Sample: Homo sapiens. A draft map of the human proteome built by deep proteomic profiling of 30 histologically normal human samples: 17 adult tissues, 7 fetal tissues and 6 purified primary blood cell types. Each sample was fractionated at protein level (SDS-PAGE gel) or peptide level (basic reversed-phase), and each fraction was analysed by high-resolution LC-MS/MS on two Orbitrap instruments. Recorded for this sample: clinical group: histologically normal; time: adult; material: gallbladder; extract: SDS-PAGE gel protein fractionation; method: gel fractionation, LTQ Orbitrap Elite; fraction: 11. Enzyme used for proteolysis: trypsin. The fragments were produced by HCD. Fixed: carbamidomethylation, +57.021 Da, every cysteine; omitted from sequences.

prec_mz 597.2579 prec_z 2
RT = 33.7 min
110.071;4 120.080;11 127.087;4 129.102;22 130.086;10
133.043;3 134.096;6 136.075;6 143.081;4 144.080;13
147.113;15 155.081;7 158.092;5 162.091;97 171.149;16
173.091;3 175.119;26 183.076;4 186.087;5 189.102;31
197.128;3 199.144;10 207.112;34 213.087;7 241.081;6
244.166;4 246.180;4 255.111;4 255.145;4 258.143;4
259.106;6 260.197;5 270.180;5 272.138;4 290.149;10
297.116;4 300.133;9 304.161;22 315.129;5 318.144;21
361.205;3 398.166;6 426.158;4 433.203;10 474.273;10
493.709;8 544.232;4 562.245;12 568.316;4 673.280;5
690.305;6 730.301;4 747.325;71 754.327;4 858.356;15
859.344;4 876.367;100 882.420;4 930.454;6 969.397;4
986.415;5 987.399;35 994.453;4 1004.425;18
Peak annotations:
imm(F): 120.080
y1-NH3: 158.092
a1: 162.091
y1: 175.119
internal GQ: 186.087
a2: 290.149
internal QEG-H2O: 297.116
b2-H2O: 300.133
y2: 304.161
internal QEG: 315.129
b2: 318.144
y3: 433.203
y8-H2O 2+: 493.709
y4-H2O: 544.232
y4: 562.245
y5-NH3: 673.280
y5: 690.305
y6-NH3: 730.301
y6: 747.325
y7-H2O: 858.356
y7-NH3: 859.344
y7: 876.367
y8-H2O: 986.415
y8-NH3: 987.399
y8: 1004.425
Top candidate: (+42.01)-FQEGQEEER
ID confidence: secure
Competing matches: n/a
PTMs: acetylation on the N-terminus | Mass error: +1.3 ppm | Cleavages seen: 8 of 8 | Protein's organism: Homo sapiens